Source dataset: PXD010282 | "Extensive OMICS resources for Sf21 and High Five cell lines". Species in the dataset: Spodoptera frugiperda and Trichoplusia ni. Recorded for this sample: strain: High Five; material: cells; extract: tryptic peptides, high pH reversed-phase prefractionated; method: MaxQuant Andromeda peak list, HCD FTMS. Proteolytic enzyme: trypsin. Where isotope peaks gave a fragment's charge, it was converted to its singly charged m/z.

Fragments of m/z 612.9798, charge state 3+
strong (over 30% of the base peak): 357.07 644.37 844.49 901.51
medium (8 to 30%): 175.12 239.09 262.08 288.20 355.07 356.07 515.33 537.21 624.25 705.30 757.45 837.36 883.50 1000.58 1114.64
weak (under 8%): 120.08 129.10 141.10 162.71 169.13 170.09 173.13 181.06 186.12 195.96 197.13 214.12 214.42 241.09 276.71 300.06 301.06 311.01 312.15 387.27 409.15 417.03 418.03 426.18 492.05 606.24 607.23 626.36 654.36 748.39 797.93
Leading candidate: NM[+15.9949]FQSVNVGSLEQVIR
Confidence: 99%
Elemental formula: C78H129N23O26S | Monoisotopic mass: 1835.9200 Da | Bonds covered: 14 of 15 | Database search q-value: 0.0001 | Neutral mass: 1835.918 Da
Ion assignments: 175.12 y1, 288.20 y2, 387.27 y3, 515.33 y4, 644.37 y5, 757.45 y6, 844.49 y7, 901.51 y8, 1000.58 y9, 1114.64 y10, 262.08 b2, 409.15 b3, 537.21 b4, 624.25 b5, 837.36 b7, 626.36 y5-H2O, 883.50 y8-H2O, 606.24 b5-H2O, 607.23 b5-NH3, 705.30 b6-H2O, 186.12 int VN-CO, 214.12 int VN, 120.08 imm(F)